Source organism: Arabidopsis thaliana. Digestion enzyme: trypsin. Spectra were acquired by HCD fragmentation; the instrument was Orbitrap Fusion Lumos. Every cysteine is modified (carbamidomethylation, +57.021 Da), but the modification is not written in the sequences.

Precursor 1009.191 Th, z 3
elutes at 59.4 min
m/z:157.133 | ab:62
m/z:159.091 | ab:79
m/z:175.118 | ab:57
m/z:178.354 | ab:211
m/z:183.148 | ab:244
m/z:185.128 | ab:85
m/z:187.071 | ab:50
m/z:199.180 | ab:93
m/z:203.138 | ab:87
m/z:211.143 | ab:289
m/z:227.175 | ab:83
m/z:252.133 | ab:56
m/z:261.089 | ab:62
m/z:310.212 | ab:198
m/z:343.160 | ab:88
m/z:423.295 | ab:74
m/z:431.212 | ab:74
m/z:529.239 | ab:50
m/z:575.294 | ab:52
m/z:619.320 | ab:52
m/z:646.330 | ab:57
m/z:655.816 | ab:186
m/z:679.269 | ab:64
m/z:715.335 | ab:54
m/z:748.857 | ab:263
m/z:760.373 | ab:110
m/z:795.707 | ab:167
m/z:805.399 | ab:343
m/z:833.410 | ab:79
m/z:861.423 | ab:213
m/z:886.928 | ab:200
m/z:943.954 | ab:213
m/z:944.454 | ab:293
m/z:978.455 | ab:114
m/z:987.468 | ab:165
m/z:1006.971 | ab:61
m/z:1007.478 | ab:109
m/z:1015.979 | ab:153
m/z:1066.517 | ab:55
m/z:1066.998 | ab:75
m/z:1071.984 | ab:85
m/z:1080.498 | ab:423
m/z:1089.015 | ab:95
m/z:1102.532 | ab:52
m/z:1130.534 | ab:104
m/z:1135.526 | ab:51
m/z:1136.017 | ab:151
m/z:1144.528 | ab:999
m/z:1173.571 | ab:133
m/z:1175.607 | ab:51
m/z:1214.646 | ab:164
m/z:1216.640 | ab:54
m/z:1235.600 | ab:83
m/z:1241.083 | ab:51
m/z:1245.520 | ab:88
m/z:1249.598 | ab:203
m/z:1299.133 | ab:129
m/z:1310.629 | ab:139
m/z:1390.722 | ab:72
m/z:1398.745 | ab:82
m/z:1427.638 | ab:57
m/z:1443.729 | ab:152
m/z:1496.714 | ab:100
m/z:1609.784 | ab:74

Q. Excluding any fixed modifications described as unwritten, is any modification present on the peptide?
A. No, nothing to report.

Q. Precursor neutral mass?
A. 3024.551 Da, calculated as (m/z − 1.00728) × 3.

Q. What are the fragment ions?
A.
203.14: y2 +AL
575.29: b5
646.33: b6 +A
760.37: b7 +N
861.42: b8 +T
431.21: b8^2
1102.53: b11 +PGS
1173.57: b12 +A
1310.63: b13 +H
655.82: b13^2
1496.71: b14 +W
748.86: b14^2
1609.78: b15 +I
805.40: b15^2
886.93: b16^2 +Y
943.95: b17^2 +N
987.47: b18^2 +S
1015.98: b19^2 +G
1080.50: b20^2 +E
1144.53: b21^2 +Q
1249.60: b23^2 +PL
1299.13: b24^2 +V
185.13: y2-H2O
978.46: b18-H2O^2
1006.97: b19-H2O^2
1007.48: b19-NH3^2
1071.98: b20-NH3^2
1135.53: b21-H2O^2
1136.02: b21-NH3^2
1241.08: b23-NH3^2
183.15: internal PL-CO
187.07: internal GE
199.18: internal II-CO
211.14: internal PL
227.18: internal II
310.21: internal PLV
343.16: internal TPGS
423.30: internal PLVI
159.09: W immonium
944.45: b17^2 iso1

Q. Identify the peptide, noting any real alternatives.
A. RGDVFANTPGSAHWIYNSGEQPLVIIAL
Assignment confidence: firm, 99%

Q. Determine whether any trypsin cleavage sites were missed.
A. The number of missed sites is 1: after R1.

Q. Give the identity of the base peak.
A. The ion at m/z 1144.528 is b21^2, corresponding to the first 21 residues (RGDVFANTPGSAHWIYNSGEQ), charge 2+.

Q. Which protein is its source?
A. 12S seed storage protein CRC (CRC, Q96318), residues 201 to 228; the same sequence is also encoded elsewhere (other genes: 2).